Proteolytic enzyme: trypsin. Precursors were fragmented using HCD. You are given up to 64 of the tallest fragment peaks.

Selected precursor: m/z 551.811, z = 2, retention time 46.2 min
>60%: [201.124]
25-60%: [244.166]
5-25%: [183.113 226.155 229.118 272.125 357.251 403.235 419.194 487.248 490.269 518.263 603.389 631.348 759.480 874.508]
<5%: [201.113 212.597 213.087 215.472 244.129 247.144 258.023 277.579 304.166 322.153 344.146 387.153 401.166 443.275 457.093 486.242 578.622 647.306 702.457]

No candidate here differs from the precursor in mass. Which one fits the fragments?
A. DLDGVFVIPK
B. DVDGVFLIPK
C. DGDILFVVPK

Selected: A, DLDGVFVIPK.

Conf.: near certain
Peak assignments:
201.12  a2
226.16  y2-H2O
229.12  b2
244.17  y2
247.14  internal VF
272.13  internal DGV
304.17  internal GVF
344.15  b3
357.25  y3
401.17  b4
403.24  internal GVFV
419.19  internal DGVF
603.39  y5
647.31  b6
702.46  y6
759.48  y7
874.51  y8